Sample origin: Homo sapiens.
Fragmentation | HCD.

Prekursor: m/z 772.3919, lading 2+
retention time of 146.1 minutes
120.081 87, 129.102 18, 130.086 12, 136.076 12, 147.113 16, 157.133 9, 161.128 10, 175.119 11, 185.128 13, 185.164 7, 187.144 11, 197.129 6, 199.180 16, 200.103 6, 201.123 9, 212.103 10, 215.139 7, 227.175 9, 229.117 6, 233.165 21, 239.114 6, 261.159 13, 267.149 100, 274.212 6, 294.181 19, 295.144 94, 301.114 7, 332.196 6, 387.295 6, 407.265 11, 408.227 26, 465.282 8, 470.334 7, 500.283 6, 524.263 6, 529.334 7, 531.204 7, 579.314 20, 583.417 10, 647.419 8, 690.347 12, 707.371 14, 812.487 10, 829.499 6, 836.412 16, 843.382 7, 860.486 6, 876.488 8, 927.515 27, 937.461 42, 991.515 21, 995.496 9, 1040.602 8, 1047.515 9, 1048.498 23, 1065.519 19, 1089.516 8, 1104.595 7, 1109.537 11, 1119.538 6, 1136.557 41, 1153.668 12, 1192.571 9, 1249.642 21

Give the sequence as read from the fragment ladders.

Precursor m/z 772.3919 at 2+ works out to 1542.769 Da neutral mass.

Beginning at water plus a proton (19.018), read the y ions from the C-terminus:
y1 147.113: +128.095 = K
y2 294.181: +147.068 = F
y3 407.265: +113.084 = L/I
y5 579.314: +172.049 = a gap consistent with D + G
y6 707.371: +128.057 = Q
y7 836.412: +129.041 = E
y8 937.461: +101.049 = T
y9 1065.519: +128.058 = Q
y10 1136.557: +71.038 = A
y11 1249.642: +113.085 = L/I
The gap from the last y ion to the whole peptide (MH+) is 294.13, which corresponds to tentatively F + F

With a proton (1.007) as the starting point, the b ladder from the N-terminus reads:
b2 295.144: +294.137 = tentatively F + F
b3 408.227: +113.083 = L/I

From these steps alone: <294.137>LAQTEQ<172.049>LFK. L stands for leucine or isoleucine, which have the same mass.

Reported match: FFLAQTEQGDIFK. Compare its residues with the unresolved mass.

FF weighs 294.137, for the gap of 294.137.
GD weighs 172.048, for the gap of 172.049.
Its calculated mass is 1542.772 Da, and the precursor gives 1542.769.

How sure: near certain
Fragment ions: y1 = 147.113, y2 = 294.181, y3 = 407.265, y5 = 579.314, y6 = 707.371, y7 = 836.412, y8 = 937.461, y9 = 1065.519, y10 = 1136.557, y11 = 1249.642, b2 = 295.144, b3 = 408.227, y1-H2O = 129.102, y1-NH3 = 130.086, y6-NH3 = 690.347, y9-H2O = 1047.515, y9-NH3 = 1048.498, y9-H2O^2 = 524.263, y10-NH3 = 1119.538, a2 = 267.149, int. LA-CO = 157.133, int. LA = 185.128, int. AQ = 200.103, int. DI-CO = 201.123, int. DI = 229.117, int. FL-CO = 233.165, int. FL = 261.159, int. QGD = 301.114, int. FLA = 332.196, F immonium = 120.081